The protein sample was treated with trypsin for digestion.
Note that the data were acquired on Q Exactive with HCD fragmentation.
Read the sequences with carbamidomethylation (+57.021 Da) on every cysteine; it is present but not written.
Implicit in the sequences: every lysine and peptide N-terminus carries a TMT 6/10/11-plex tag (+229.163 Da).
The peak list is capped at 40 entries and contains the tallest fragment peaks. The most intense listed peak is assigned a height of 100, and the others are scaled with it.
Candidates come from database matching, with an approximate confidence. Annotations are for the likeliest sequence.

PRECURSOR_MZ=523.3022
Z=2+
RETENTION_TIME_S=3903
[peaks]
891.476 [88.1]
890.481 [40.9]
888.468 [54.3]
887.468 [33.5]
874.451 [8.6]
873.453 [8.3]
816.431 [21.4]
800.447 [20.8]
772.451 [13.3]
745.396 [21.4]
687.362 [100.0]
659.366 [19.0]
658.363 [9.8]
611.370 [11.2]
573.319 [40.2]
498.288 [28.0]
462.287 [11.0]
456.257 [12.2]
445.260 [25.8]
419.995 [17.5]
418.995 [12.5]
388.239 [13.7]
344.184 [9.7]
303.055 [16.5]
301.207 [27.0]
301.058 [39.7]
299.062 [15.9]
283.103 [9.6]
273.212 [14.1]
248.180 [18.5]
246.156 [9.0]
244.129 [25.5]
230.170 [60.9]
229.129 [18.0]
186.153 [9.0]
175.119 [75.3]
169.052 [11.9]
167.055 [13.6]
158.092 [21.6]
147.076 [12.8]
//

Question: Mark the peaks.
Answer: 175.12 -> y1; 246.16 -> y2; 658.36 -> y6; 745.40 -> y7; 301.21 -> b1; 388.24 -> b2; 445.26 -> b3; 573.32 -> b4; 687.36 -> b5; 800.45 -> b6; 158.09 -> y1-NH3; 229.13 -> y2-NH3; 456.26 -> y4-NH3; 273.21 -> a1; 659.37 -> a5; 772.45 -> a6; 230.17 -> intact tag

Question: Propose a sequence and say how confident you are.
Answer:
1. ASGQNLAR [secure, 99%]

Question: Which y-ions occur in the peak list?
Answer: y1, y2, y6 and y7.

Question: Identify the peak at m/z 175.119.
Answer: The peak at m/z 175.119 belongs to y1, i.e. the last residue (R), charge 1+.

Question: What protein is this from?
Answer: Cytosol aminopeptidase (LAP3, P28838), residues 193 to 200.

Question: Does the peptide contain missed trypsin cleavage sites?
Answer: None present.